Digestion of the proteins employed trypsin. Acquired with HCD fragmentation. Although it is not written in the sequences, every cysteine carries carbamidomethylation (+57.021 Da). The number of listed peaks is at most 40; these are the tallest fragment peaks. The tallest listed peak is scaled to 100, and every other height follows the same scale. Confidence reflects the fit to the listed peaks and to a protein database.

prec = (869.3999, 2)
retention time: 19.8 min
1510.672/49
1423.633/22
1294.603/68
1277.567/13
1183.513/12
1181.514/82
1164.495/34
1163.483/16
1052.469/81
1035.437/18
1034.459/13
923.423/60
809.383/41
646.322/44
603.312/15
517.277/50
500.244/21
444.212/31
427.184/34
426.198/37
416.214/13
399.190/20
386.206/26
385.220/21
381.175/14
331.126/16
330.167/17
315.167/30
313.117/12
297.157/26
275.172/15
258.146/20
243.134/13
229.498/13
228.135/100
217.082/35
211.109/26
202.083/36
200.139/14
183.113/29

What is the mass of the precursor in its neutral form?
The value is 1736.785 Da, the product of (m/z − 1.00728) and 2.

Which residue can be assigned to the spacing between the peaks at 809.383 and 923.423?
Gap: 114.040 | Match: asparagine (N) | Residue mass: 114.043

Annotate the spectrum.
y2 +QK at 275.172 | y4 +NQ at 517.277 | y5 +E at 646.322 | y6 +Y at 809.383 | y7 +N at 923.423 | y8 +E at 1052.469 | y9 +E at 1181.514 | y10 +L at 1294.603 | y11 +E at 1423.633 | y12 +S at 1510.672 | b2 +LN at 228.135 | b3 +S at 315.167 | b4 +E at 444.212 | y2-NH3 at 258.146 | y3-H2O at 385.220 | y3-NH3 at 386.206 | y4-NH3 at 500.244 | y8-H2O at 1034.459 | y8-NH3 at 1035.437 | y9-H2O at 1163.483 | y9-NH3 at 1164.495 | y10-NH3 at 1277.567 | b2-NH3 at 211.109 | b3-H2O at 297.157 | b4-H2O at 426.198 | b4-NH3 at 427.184 | a2 at 200.139 | a4 at 416.214 | int. NS at 202.083 | int. SE at 217.082 | int. EL at 243.134 | int. NSE-H2O at 313.117 | int. SEL at 330.167 | int. NSE at 331.126

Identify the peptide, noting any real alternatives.
LNSELEENYENQQK
Confidence: 99%